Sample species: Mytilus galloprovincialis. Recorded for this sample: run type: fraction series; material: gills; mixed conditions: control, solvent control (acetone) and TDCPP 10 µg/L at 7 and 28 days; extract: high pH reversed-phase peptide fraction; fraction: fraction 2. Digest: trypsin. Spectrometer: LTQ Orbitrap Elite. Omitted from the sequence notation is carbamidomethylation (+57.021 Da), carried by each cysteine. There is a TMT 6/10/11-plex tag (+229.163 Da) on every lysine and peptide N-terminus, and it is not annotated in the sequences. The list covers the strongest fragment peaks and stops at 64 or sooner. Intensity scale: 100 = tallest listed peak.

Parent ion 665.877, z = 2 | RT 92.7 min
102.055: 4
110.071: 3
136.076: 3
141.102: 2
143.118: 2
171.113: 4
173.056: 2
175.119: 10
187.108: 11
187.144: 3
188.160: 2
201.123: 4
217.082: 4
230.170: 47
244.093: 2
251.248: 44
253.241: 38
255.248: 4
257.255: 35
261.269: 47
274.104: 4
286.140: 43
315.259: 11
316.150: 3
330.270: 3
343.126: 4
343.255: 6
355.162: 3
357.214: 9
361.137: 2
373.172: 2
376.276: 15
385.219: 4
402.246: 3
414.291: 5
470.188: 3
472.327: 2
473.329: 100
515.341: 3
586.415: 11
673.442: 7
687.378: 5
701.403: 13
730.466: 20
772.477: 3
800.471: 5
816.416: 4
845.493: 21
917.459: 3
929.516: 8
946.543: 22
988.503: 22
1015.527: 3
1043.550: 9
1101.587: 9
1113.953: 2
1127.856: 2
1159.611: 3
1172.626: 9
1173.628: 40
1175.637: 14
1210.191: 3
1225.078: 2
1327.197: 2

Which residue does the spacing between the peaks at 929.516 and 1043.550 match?
The gap amounts to 114.034; the matching residue is asparagine (N) at residue mass 114.043.

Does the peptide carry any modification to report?
None to report.

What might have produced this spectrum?
IATEGVENIR
Reliability: near certain

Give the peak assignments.
175.119	y1
402.246	y3
687.378	y6
816.416	y7
917.459	y8
988.503	y9
343.255	b1
414.291	b2
515.341	b3
701.403	b5
800.471	b6
929.516	b7
1043.550	b8
385.219	y3-NH3
315.259	a1
772.477	a6
102.055	E immonium
230.170	cleaved tag

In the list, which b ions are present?
b1, b2, b3, b5, b6, b7 and b8.

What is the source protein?
ATP-binding cassette, subfamily B (MDR/TAP), member 1 (MGAL_10B000800, A0A8B6DW57), residues 954 to 963 (other genes whose proteins hold it: 1).